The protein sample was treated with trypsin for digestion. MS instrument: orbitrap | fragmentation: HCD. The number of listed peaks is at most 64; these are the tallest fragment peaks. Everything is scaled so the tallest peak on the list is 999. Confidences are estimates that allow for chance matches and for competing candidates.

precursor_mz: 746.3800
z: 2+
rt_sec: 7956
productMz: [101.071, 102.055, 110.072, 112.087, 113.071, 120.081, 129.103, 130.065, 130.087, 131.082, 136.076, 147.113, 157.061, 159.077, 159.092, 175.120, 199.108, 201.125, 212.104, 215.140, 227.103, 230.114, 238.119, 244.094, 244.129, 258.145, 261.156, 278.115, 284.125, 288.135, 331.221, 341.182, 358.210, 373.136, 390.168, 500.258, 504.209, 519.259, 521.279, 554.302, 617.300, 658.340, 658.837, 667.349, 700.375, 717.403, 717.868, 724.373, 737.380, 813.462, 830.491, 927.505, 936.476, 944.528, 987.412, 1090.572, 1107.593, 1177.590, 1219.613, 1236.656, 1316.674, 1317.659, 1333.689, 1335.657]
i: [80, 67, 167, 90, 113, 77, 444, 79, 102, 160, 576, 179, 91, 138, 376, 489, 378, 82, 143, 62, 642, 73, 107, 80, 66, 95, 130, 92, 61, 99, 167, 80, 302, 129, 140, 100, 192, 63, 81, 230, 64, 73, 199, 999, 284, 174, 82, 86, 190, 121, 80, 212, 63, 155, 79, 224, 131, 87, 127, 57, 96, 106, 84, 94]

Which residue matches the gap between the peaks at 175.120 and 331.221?
The difference is 156.101, which corresponds to arginine (R), residue mass 156.101.

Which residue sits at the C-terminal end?
It is arginine (R).

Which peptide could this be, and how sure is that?
1. GTPEYNISLGERR: 99%

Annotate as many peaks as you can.
175.120 → y(1) +R
331.221 → y(2) +R
717.403 → y(6)
830.491 → y(7) +I
944.528 → y(8) +N
1107.593 → y(9) +Y
554.302 → y(9) 2+
1333.689 → y(11) +PE
667.349 → y(11) 2+
717.868 → y(12) 2+ +T
159.077 → b(2) +GT
1317.659 → b(12)
500.258 → y(4)-NH3
700.375 → y(6)-NH3
813.462 → y(7)-NH3
927.505 → y(8)-NH3
1090.572 → y(9)-NH3
1219.613 → y(10)-NH3
1316.674 → y(11)-NH3
658.340 → y(11)-H2O 2+
658.837 → y(11)-NH3 2+
238.119 → b(3)-H2O
131.082 → a(2)
737.380 → prec-H2O 2+
199.108 → internal TP
201.125 → internal IS
227.103 → internal PE
258.145 → internal SLG
278.115 → internal YN
390.168 → internal PEY
504.209 → internal PEYN
617.300 → internal PEYNI
102.055 → immonium E
112.087 → immonium R-NH3
136.076 → immonium Y

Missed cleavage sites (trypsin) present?
1 (after R12).

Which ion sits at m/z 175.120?
m/z 175.120 is y(1): the last residue (R), charge 1+.

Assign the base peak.
The m/z 667.349 peak is y(11) 2+, meaning the last 11 residues (PEYNISLGERR), charge 2+.

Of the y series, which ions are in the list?
y1, y2, y6, y7, y8, y9, y11 and y12.